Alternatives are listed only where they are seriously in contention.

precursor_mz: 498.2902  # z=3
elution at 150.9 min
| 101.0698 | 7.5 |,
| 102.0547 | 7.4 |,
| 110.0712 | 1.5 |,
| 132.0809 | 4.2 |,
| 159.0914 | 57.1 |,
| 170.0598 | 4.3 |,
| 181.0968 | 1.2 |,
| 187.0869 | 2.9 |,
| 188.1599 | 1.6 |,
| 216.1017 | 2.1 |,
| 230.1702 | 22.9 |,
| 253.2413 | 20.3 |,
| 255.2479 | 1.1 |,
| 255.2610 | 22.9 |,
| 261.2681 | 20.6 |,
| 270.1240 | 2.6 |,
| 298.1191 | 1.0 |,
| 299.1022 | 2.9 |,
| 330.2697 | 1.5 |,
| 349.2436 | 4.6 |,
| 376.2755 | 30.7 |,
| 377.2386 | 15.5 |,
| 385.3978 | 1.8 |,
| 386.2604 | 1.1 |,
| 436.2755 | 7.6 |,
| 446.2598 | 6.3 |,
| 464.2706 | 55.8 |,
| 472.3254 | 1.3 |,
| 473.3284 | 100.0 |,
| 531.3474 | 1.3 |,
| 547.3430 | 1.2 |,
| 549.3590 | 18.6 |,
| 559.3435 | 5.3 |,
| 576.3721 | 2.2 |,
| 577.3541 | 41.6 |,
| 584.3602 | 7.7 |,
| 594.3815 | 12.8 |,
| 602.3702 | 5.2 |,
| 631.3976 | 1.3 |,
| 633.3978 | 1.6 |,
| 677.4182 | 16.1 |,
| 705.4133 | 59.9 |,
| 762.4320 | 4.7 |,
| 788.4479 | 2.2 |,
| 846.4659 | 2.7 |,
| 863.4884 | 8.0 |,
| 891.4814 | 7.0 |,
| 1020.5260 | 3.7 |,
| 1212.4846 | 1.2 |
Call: [+229.1629]-FSIQWEPK[+229.1629], probability 0.99
Chemical formula: C66[13C]8H111N13[15N]2O17
Calculated monoisotopic mass: 1491.8491 Da
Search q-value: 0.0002
Measured neutral mass: 1491.849 Da
Fragment ions: 101.0698 [immonium Q]; 102.0547 [immonium E]; 159.0914 [immonium W]; 230.1702 [cleaved tag]; 349.2436 [a1]; 376.2755 [y1]; 377.2386 [b1]; 436.2755 [a2]; 446.2598 [b2-18]; 464.2706 [b2]; 473.3284 [y2]; 549.3590 [a3]; 559.3435 [b3-18]; 577.3541 [b3]; 584.3602 [y3-18]; 602.3702 [y3]; 677.4182 [a4]; 705.4133 [b4]; 788.4479 [y4]; 1020.5260 [b6]

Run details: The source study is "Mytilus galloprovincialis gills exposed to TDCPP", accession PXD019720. Sample from Mytilus galloprovincialis. Gill proteins extracted in urea/thiourea/CHAPS, pooled (4 gills), acetone-precipitated, reduced, alkylated, trypsin-digested, TMT6plex-labelled, high-pH reversed-phase fractionated (8 fractions); nanoLC-MS/MS on an LTQ Orbitrap Elite. Experimental condition: run type: fraction series; material: gills; mixed conditions: control, solvent control (acetone) and TDCPP 10 µg/L at 7 and 28 days; extract: high pH reversed-phase peptide fraction; fraction: fraction 7. Digestion was done with trypsin. Measurements were performed with LTQ Orbitrap Elite as the instrument.